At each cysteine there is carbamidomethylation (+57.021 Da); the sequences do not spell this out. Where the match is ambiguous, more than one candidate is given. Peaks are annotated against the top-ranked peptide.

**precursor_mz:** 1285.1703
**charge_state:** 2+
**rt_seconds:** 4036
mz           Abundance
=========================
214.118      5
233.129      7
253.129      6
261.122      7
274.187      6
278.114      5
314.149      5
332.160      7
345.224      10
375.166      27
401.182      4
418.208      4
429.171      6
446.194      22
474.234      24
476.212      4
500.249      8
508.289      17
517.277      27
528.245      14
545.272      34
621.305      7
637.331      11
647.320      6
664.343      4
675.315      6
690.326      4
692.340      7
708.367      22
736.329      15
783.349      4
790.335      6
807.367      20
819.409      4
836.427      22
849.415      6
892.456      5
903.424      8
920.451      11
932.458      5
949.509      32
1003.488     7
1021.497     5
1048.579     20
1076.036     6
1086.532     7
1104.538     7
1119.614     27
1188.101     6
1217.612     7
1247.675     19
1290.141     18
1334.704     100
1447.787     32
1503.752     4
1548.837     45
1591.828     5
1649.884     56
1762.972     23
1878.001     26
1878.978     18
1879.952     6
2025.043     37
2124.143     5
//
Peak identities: NV internal = 214.118, PY-28 internal = 233.129, PY internal = 261.122, y2 = 274.187, YN internal = 278.114, b3-18 = 314.149, b3 = 332.160, y3 = 345.224, PYN internal = 375.166, PYNV internal = 474.234, NVFD internal = 476.212, y4 = 508.289, a5 = 517.277, b5-17 = 528.245, b5 = 545.272, PYNVF internal = 621.305, y5 = 637.331, a6 = 664.343, b6-17 = 675.315, b6 = 692.340, y6 = 708.367, PYNVFD internal = 736.329, b7-17 = 790.335, b7 = 807.367, y7 = 836.427, a8 = 892.456, b8-17 = 903.424, b8 = 920.451, y8 = 949.509, b9-18 = 1003.488, b9 = 1021.497, y9 = 1048.579, b10-18 = 1104.538, y10 = 1119.614, b11-18 = 1217.612, y11 = 1247.675, y12 = 1334.704, y13 = 1447.787, b14-18 = 1503.752, y14 = 1548.837, y15 = 1649.884, y16 = 1762.972, y17 = 1878.001, y19 = 2124.143
Top hit: APYNVFDLTTISQAVLQAEYAVR
Probability correct: 99%
Chemical formula: C117H181N29O36 | Calculated mass: 2568.3224 Da | Mass error: +1.4 ppm | Bond coverage: 19 of 22 | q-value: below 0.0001 | Residues the ladder does not order: A1-Y3, V22-R23

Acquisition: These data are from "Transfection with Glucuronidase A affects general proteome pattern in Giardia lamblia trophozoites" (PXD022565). Sample: Giardia duodenalis assemblage B. Sample details: strain: WBC6; material: trophozoites; genotype: wild type (untransfected); medium: modified TYI-S-33. Protease used: trypsin. The peptide ions were fragmented by HCD; the mass spectrometer was Q Exactive HF.